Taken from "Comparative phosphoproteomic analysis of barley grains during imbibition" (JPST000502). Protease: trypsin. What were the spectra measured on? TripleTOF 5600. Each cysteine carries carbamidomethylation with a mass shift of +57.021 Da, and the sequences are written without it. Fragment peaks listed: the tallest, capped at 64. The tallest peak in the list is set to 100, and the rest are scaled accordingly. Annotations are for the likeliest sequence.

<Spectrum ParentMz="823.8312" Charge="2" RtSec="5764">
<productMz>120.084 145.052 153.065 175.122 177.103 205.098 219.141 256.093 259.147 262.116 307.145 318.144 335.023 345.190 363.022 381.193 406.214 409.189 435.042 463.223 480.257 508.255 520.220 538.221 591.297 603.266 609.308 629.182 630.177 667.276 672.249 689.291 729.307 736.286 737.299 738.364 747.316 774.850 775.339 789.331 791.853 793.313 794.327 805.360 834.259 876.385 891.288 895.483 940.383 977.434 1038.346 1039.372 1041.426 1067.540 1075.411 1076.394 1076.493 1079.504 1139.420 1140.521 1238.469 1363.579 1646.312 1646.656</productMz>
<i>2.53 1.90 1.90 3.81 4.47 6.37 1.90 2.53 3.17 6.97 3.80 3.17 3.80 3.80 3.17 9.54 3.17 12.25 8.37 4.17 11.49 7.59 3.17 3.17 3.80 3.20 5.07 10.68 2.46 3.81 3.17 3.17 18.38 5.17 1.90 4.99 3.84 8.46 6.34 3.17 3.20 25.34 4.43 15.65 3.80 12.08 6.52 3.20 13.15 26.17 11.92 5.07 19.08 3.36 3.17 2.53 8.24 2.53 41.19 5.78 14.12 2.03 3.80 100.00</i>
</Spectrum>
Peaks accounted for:
y1 +R 175.12
y4 +ESM(ox) 538.22
y5 +E 667.28
y6 +S(ph) 834.26
y7 +G 891.29
y8 +F 1038.35
y9 +T 1139.42
b2 +GF 205.10
b3 +G 262.12
b4 +F 409.19
b5 +V 508.26
b6 +T 609.31
b11 1238.47
y3-64 345.19
y4-18 520.22
y6-98 736.29
y7-98 793.31
y8-98 940.38
y9-98 1041.43
y9-64 1075.41
b6-18 591.30
b7-18 738.36
b11-98 1140.52
a2 177.10
a4 381.19
a5 480.26
precursor-98^2 774.85
precursor 1646.66
Best match: GFGFVTFGS(ph)EESM(ox)R [0.90] / GFGFVTFGSEES(ph)M(ox)R [0.10]
The fragments leave the site open.
Calculated mass: 1645.6484 Da
Intensity explained: 64%
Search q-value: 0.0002
Residues the ladder does not order: G1-F2, S12-M13